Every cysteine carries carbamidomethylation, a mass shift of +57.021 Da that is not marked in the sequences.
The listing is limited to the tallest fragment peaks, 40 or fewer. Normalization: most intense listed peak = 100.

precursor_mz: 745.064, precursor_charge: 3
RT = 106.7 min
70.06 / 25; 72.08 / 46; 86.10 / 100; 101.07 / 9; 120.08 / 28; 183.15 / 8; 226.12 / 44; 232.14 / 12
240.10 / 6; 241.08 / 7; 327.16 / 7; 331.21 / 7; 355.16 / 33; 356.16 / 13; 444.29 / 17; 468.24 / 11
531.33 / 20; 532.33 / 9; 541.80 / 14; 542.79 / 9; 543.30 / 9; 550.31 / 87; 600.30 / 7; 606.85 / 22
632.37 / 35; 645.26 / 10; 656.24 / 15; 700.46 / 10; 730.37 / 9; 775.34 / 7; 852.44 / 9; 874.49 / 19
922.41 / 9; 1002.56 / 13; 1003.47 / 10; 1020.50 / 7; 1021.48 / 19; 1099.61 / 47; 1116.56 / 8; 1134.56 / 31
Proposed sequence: IGQ[+0.9840]GESTTFVLPQELTSLVGR
Certainty: 0.85
Modifications: deamidation on Q3
Formula: C98H161N25O34
Share of listed intensity explained: 83%
Bonds covered: 11 of 20
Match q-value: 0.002
Source protein: Phosphoesterase (hflC, I3R2N0)
Position in protein: 267-287
Species: Haloferax mediterranei
Measured neutral mass: 2232.170 Da
Residues the ladder does not order: I1-T8, E14-L15, G20-R21
Explained peaks: immonium P at 70.06, immonium V at 72.08, immonium L/I at 86.10, immonium Q at 101.07, immonium F at 120.08, internal PQ at 226.12, y2 at 232.14, y3 at 331.21, internal PQE at 355.16, y4 at 444.29, internal LPQE at 468.24, y5 at 531.33, y10-NH3(2+) at 541.80, y10(2+) at 550.31, y11(2+) at 606.85, y6 at 632.37, b8 at 775.34, y8 at 874.49, b9 at 922.41, y9 at 1002.56, b10-H2O at 1003.47, b10 at 1021.48, y10 at 1099.61, b11-H2O at 1116.56, b11 at 1134.56

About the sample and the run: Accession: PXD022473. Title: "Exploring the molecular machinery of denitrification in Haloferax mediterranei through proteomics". Biological source: Haloferax mediterranei ATCC 33500. The sample: strain: R-4 (ATCC 33500); material: membrane fraction (detergent micelles); genotype: wild type; treatment: anaerobic with 50 mM nitrate (denitrifying); time: 6 days anaerobic incubation; medium: 20% salt water with 0.5% yeast extract; extract: Triton X-100 solubilised membrane proteins; method: reversed-phase peptide LC, positive ESI QTOF, Auto MS/MS. The peptides result from digestion with trypsin. Acquired with CID fragmentation.